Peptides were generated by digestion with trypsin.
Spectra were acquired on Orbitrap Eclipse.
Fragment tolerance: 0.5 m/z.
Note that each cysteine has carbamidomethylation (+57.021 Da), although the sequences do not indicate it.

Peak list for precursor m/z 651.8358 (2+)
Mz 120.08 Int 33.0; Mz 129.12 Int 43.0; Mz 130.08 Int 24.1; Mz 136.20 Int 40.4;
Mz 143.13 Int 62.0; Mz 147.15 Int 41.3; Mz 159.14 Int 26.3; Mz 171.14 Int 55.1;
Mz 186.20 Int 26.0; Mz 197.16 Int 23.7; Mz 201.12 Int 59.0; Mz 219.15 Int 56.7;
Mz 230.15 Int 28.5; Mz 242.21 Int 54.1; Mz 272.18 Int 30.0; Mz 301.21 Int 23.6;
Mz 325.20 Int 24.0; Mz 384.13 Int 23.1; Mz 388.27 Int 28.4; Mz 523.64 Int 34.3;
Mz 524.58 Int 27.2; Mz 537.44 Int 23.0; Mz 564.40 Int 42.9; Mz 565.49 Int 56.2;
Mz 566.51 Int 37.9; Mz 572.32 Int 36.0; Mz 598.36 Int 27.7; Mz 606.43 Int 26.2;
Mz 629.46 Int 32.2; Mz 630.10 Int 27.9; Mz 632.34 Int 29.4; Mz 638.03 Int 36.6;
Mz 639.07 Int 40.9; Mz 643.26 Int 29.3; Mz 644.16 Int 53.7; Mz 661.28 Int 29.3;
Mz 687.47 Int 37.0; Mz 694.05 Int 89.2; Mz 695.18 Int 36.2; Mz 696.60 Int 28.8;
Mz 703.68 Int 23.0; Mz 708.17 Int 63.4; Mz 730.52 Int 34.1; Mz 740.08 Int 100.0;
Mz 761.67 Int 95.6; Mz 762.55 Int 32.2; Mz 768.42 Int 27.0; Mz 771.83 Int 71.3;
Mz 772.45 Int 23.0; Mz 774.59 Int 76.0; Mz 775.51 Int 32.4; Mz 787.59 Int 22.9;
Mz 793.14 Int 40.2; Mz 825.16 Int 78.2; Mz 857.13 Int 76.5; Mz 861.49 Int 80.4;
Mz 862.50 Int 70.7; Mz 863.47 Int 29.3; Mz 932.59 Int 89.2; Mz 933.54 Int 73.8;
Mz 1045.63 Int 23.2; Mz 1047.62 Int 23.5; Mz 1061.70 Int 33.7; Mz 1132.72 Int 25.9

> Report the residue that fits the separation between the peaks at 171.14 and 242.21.
Observed difference: 71.07. Matching residue: alanine (A). Residue mass: 71.04.

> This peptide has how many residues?
The peptide is 14 residues long.

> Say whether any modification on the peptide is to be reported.
No, nothing to report.

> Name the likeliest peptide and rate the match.
GLAEASSDALAAAR [0.99]

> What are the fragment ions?
* 388.27 = y4
* 572.32 = y6
* 687.47 = y7
* 774.59 = y8
* 861.49 = y9
* 932.59 = y10
* 1061.70 = y11
* 1132.72 = y12
* 171.14 = b2
* 242.21 = b3
* 598.36 = b7-18
* 143.13 = a2
* 775.51 = y8+i

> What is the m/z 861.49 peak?
At m/z 861.49 the ion is y9, which denotes the last 9 residues (SSDALAAAR), charge 1+.